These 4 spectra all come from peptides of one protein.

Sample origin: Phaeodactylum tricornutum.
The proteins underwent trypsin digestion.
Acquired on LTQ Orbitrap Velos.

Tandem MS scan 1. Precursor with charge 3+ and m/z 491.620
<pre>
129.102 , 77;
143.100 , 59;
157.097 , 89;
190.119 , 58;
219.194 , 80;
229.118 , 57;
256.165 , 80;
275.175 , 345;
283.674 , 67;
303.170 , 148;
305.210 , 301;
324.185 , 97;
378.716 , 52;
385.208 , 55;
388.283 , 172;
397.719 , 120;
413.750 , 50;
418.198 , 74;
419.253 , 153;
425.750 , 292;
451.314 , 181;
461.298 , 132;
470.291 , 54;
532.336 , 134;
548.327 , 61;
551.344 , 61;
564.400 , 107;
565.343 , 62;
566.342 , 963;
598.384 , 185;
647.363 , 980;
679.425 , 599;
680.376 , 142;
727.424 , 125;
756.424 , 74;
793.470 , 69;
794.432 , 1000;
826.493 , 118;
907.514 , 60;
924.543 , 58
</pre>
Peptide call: [+304.2054]-GGLDFLK[+304.2054]D
Certainty: firm, 98%
Could also be: -
Ion assignments: y2 at 566.342; y2++ at 283.674; y3 at 679.425; y4 at 826.493; y4++ at 413.750; b2 at 419.253; b3 at 532.336; b4 at 647.363; b5 at 794.432; b6 at 907.514; y2-H2O at 548.327; internal LD at 229.118; intact tag at 305.210

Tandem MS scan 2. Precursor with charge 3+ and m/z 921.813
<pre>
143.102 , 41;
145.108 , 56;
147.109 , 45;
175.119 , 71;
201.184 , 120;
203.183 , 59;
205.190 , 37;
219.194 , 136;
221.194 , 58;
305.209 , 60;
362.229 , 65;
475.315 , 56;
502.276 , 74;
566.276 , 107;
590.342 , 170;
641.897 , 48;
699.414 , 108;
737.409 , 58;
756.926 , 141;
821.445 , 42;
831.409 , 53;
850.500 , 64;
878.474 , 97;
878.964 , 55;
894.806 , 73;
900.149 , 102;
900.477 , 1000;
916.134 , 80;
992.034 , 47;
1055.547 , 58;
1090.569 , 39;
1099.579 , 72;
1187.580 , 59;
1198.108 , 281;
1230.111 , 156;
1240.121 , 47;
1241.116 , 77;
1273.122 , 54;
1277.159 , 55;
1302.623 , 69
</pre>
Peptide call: [+304.2054]-GLDFLK[+304.2054]DDENINSQPFM[+15.9949]R
Certainty: good, 95%
Could also be: -
Ion assignments: y1 at 175.119; y4 at 566.276; b1 at 362.229; b2 at 475.315; b3 at 590.342; b4 at 737.409; b5 at 850.500; b6++ at 641.897; b7++ at 699.414; b8++ at 756.926; b9++ at 821.445; b10++ at 878.474; b12++ at 992.034; b14++ at 1099.579; y4-CH4SO at 502.276; y7-CH4SO at 831.409; y10-CH4SO at 1187.580; b14-H2O++ at 1090.569; precursor-CH4SO+++ at 900.477; precursor-NH3+++ at 916.134; intact tag at 305.209

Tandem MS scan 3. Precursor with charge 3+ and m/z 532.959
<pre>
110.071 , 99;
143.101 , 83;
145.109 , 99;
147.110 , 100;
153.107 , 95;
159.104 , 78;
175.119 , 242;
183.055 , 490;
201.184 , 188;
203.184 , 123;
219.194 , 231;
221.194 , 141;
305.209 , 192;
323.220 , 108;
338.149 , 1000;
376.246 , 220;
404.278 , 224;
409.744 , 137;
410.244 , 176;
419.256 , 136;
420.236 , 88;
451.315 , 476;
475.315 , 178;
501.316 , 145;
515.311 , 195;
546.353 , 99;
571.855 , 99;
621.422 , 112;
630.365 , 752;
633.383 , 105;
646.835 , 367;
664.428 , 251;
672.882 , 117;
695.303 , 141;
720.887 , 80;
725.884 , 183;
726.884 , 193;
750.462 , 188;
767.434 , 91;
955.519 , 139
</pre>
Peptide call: [+304.2054]-AVSALRLEDM[+31.9898]R
Certainty: good, 90%
Could also be: -
Ion assignments: y1 at 175.119; y2 at 338.149; y5 at 695.303; b1 at 376.246; b2 at 475.315; b4 at 633.383; b9++ at 630.365; intact tag at 305.209

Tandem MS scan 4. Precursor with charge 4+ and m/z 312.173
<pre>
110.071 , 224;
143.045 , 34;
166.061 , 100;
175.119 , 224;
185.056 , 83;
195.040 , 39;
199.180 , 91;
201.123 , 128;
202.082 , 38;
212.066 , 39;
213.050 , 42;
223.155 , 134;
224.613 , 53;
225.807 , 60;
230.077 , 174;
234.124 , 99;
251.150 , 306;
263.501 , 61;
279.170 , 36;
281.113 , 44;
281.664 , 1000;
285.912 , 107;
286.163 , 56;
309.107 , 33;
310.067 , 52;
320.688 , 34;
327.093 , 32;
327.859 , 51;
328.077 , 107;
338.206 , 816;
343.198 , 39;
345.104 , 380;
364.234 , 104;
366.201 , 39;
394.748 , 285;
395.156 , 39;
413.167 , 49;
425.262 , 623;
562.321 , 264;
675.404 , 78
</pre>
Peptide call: DNDLILHLHR
Certainty: firm, 99%
Could also be: -
Ion assignments: y1 at 175.119; y3 at 425.262; y4 at 562.321; y4++ at 281.664; y5 at 675.404; y5++ at 338.206; y5+++ at 225.807; y6++ at 394.748; y6+++ at 263.501; b2 at 230.077; b3 at 345.104; b2-H2O at 212.066; b2-NH3 at 213.050; b3-H2O at 327.093; b3-NH3 at 328.077; a2 at 202.082; internal LH-CO at 223.155; internal LH at 251.150; internal ILH at 364.234; H immonium at 110.071

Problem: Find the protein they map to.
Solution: Ribulose bisphosphate carboxylase large chain (rbcL, Q9TK52).

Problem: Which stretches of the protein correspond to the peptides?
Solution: AVSALRLEDMR (133-143), GGLDFLKD (199-206), GLDFLKDDENINSQPFMR (200-217), DNDLILHLHR (289-298).

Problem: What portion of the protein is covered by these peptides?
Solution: Coverage 8% (40/490 residues).